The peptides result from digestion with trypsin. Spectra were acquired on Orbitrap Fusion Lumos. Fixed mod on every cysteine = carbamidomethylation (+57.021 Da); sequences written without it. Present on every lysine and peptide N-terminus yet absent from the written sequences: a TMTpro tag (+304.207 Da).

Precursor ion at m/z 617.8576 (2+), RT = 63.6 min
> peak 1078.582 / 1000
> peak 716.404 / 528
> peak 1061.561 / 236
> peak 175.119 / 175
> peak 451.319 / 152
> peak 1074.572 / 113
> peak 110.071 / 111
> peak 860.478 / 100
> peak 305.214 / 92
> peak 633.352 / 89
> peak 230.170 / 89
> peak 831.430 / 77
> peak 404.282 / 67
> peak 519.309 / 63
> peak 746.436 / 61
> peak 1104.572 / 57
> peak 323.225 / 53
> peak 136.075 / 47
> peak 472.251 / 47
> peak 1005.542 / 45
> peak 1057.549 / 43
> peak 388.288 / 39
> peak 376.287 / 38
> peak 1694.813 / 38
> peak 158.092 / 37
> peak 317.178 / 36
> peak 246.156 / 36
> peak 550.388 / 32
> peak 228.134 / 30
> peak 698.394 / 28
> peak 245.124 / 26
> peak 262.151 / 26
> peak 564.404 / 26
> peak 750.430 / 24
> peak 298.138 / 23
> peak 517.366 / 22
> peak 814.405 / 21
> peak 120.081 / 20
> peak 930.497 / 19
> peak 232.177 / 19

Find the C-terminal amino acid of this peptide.
Arginine (R)

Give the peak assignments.
y(1)-NH3 158.09 | y(1) 175.12 | internal GGL 228.13 | y(2)-NH3 245.12 | y(2) 262.15 | tag ion 305.21 | a(1) 376.29 | b(1) 404.28 | y(4)-NH3 472.25 | b(2) 519.31 | b(4) 633.35 | y(7)-H2O 698.39 | y(7) 716.40 | b(5) 746.44 | y(8)-NH3 814.41 | y(8) 831.43 | b(6) 860.48

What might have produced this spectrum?
VN[+0.9840]GGLNLSR (0.99)

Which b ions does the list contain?
b1, b2, b4, b5 and b6.

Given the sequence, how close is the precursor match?
Compared with the calculated m/z (617.8574), the error amounts to +0.4 ppm.

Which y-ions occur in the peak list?
y1, y2, y7 and y8.